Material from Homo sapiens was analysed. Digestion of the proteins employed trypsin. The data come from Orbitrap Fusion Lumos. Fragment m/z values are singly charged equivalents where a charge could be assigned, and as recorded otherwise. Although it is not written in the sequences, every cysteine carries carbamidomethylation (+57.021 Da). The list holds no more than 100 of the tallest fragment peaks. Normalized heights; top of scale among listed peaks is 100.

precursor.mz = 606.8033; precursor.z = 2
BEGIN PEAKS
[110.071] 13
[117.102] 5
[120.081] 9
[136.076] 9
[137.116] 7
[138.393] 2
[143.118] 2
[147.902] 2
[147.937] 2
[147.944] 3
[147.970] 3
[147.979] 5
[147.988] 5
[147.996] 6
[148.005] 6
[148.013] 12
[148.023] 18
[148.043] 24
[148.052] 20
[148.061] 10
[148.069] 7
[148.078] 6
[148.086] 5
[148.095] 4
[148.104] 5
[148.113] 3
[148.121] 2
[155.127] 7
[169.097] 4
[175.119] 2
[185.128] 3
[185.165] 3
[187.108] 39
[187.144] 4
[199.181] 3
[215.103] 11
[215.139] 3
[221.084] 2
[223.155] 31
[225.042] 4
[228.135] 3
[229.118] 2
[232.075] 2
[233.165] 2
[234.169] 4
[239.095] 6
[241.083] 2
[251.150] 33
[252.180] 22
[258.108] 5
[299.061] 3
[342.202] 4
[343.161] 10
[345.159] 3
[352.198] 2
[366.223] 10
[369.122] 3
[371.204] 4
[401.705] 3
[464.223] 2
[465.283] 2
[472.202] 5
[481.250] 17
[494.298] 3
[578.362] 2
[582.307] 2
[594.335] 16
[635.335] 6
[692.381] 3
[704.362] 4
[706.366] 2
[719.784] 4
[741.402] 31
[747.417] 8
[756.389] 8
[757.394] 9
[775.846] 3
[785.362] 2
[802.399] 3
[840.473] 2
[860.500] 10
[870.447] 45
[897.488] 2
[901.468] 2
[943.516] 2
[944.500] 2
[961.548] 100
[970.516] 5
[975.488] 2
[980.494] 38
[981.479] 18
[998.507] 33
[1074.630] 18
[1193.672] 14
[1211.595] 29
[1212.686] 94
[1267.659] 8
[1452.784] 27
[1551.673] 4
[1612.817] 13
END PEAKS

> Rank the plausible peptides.
DVQEFIDNPK[Label:13C(6)15N(2)]
ID confidence: 99%

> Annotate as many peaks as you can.
120.081  immonium F
137.116  y_1-H2O
155.127  y_1
187.108  a_2
215.103  b_2
234.169  y_2-H2O
252.180  y_2
343.161  b_3
366.223  y_3
371.204  y_6 2+
464.223  y_4-NH3
472.202  b_4
481.250  y_4
594.335  y_5
741.402  y_6
870.447  y_7
980.494  y_8-H2O
981.479  y_8-NH3
998.507  y_8

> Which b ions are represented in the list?
b2, b3 and b4.